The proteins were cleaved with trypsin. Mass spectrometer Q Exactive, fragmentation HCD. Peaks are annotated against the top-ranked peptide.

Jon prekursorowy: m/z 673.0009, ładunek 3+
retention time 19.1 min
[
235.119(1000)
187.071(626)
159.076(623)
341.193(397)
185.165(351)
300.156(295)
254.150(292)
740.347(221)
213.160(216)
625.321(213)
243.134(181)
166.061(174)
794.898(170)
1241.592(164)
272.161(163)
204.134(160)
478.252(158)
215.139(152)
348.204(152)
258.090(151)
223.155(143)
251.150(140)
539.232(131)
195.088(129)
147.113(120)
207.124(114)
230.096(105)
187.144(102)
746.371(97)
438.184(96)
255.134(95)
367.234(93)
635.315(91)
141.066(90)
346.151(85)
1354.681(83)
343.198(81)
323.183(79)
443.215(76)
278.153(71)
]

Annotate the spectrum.
147.113 y1; 204.134 y2; 341.193 y3; 478.252 y4; 625.321 y5; 740.347 y6; 1241.592 y11; 1354.681 y12; 746.371 y13^2+; 794.898 y14^2+; 187.071 b2; 300.156 b3; 323.183 y3-H2O; 159.076 a2; 272.161 a3; 187.144 internal-TL-CO; 195.088 internal-HG; 207.124 internal-PH-CO; 215.139 internal-TL; 223.155 internal-HI-CO; 235.119 internal-PH; 243.134 internal-LE; 251.150 internal-HI; 348.204 internal-PHI; 635.315 internal-PHISAE

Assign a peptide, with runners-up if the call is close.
{"DALEPHISAETLDFHHGK": "confident"}

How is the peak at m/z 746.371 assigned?
That peak, m/z 746.371, is y13^2+: the last 13 residues (HISAETLDFHHGK), charge 2+.